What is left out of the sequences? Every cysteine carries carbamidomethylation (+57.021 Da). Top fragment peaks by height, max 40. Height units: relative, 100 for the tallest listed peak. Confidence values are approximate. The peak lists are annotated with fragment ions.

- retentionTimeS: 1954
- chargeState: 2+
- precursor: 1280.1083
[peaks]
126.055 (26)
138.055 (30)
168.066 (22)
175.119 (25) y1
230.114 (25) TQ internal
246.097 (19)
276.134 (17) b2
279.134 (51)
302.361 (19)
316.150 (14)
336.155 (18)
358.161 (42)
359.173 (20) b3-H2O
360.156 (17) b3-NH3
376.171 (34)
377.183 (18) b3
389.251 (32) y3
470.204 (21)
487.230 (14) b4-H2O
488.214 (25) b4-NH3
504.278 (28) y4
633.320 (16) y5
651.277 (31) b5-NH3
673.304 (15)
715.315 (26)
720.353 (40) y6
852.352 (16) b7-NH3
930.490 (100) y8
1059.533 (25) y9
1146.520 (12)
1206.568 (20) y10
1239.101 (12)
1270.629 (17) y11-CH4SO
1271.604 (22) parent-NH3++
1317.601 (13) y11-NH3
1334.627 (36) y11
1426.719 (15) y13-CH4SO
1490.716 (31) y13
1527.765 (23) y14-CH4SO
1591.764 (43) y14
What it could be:
1. QFTQYNSVTGVQM[+15.9949]EPLSEDTLR | 0.99
Mods: oxidation on M13 | Monoisotopic mass: 2558.1959 Da | Mass error: +2.4 ppm | Matched intensity: 65% | Backbone bonds with an ion: 13 of 21 | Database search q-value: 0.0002 | Measured neutral mass: 2558.202 Da | Cleavage: one end was not made by the enzyme

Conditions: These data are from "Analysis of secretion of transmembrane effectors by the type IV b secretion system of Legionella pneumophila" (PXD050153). The sample was sourced from Legionella pneumophila. Protease for the digest: trypsin. Fragmentation was carried out by HCD, with Q Exactive as the instrument.